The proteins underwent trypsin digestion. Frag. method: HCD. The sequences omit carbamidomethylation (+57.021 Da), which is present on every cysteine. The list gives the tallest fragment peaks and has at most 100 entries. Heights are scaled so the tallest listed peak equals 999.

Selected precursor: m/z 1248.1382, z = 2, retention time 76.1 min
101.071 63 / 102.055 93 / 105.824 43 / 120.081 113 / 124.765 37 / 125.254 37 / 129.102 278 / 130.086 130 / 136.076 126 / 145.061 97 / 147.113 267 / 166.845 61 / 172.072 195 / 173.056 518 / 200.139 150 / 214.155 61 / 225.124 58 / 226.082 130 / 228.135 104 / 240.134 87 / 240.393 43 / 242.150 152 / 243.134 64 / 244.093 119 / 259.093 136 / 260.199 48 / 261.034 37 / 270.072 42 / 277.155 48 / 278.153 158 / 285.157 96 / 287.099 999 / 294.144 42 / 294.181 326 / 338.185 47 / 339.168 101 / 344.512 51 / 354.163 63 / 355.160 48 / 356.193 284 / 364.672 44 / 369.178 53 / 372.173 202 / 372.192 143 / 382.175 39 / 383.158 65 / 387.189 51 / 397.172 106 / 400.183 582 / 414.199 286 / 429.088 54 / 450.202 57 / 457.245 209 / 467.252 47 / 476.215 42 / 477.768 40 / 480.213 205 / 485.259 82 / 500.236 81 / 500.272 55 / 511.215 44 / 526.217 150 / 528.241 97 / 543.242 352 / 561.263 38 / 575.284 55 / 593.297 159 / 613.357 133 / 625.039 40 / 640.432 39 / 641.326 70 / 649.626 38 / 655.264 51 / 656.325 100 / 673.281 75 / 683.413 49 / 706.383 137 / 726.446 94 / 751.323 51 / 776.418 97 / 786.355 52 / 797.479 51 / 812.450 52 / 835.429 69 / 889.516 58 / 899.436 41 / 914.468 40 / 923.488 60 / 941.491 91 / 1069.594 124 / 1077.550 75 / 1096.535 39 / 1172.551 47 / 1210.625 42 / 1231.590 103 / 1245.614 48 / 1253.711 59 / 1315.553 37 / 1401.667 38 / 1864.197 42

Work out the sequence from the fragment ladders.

The uncharged mass of the precursor at m/z 1248.1382 (2+) is 2494.262 Da.

y ladder as read from the C-terminus, with water plus a proton (19.018) as the base:
y1 147.113: +128.095 = K
y2 294.181: +147.068 = F
y3 457.245: +163.064 = Y
y5 683.413: +226.168 = a gap consistent with L/I + L/I
y6 812.450: +129.037 = E
y7 941.491: +129.041 = E
y8 1069.594: +128.103 = K
y10 1253.711: +184.117 = possibly A + L/I
Whole peptide (MH+) minus the last y ion: 1241.56 = residues not identified by this step

b ladder (N-terminus first), start = proton (1.007):
b(n) 173.056: +172.049 = possibly D + G
b(n) 287.099: +114.043 = N
b(n) 400.183: +113.084 = L/I
b(n) 528.241: +128.058 = Q
b(n) 641.326: +113.085 = L/I

Joining the ladders at b 641.326 and y 1253.711: 601.24 = residues not identified by this step

From these steps alone: <172.049>NLQL<601.24><184.117>KEE<226.168>YFK. L is written for L/I.

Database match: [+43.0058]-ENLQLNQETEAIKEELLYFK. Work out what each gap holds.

[+43.0058]-E weighs 172.048, for the gap of 172.049.
NQETE weighs 601.234, for the gap of 601.24.
AI weighs 184.121, for the gap of 184.117.
LL weighs 226.168, for the gap of 226.168.
Total: 2494.259 Da calculated, 2494.262 Da from the precursor.

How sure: 0.99
Labelled peaks:
101.07 imm Q
102.06 imm E
120.08 imm F
129.10 y1-H2O
130.09 y1-NH3
136.08 imm Y
145.06 a1
147.11 y1
173.06 b1
270.07 b2-NH3
277.16 y2-NH3
287.10 b2
294.18 y2
356.19 NLQ internal
369.18 KEE-H2O internal
372.19 a3
382.18 b3-H2O
383.16 b3-NH3
387.19 KEE internal
400.18 b3
457.25 y3
485.26 EELL internal
500.27 IKEE internal
511.22 b4-NH3
528.24 b4
641.33 b5
683.41 y5
812.45 y6
923.49 y7-H2O
941.49 y7
1069.59 y8
1253.71 y10